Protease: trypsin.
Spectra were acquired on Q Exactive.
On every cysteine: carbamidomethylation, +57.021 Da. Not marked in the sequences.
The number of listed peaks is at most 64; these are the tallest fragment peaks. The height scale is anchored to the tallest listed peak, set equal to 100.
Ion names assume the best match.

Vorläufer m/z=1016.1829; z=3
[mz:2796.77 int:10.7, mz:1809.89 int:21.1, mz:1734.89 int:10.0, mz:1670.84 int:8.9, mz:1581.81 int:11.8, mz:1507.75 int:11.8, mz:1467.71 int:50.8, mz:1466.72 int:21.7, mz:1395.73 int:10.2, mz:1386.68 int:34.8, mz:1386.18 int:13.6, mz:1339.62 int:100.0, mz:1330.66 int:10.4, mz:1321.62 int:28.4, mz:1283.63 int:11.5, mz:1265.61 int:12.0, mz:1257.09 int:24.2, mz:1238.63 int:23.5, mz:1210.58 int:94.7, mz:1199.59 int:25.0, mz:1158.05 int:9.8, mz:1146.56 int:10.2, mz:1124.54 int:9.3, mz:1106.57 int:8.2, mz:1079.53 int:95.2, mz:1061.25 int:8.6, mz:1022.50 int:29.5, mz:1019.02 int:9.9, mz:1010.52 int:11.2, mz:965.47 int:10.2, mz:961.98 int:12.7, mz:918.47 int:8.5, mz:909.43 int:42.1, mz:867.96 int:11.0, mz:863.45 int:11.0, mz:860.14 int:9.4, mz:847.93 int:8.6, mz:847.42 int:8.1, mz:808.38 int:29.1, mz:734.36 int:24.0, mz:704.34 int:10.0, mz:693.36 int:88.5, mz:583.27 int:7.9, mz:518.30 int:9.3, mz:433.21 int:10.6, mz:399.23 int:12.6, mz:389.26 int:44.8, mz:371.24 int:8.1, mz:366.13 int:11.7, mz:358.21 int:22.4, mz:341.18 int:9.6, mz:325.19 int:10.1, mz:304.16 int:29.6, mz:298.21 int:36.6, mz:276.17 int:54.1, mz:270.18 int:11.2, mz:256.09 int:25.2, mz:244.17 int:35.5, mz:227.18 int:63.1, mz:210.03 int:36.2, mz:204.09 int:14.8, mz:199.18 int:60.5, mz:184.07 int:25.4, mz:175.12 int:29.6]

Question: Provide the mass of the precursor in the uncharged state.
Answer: By the relation M = (m/z − 1.00728) × 3, M is 3045.527 Da.

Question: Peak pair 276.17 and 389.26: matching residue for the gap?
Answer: Gap: 113.09 | Match: leucine or isoleucine (L/I) | Residue mass: 113.08

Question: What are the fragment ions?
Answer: 175.12 -> y1 +R; 304.16 -> y2 +E; 433.21 -> y3 +E; 693.36 -> y5 +LF; 808.38 -> y6 +D; 909.43 -> y7 +T; 1079.53 -> y9 +GL; 1210.58 -> y10 +M; 1339.62 -> y11 +E; 1467.71 -> y12 +K; 734.36 -> y12++; 847.93 -> y14++ +NL; 1809.89 -> y15 +D; 961.98 -> y16++ +I; 1386.18 -> y23++; 276.17 -> b2 +FK; 389.26 -> b3 +L; 518.30 -> b4 +E; 1466.72 -> b12; 1321.62 -> y11-H2O; 371.24 -> b3-H2O; 199.18 -> int. LI-CO; 227.18 -> int. LI; 366.13 -> int. SYD; 1386.68 -> y23++ M+1

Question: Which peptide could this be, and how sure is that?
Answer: FKLEQSYDLIDNLKEMGLTDLFEER
Confidence: 0.90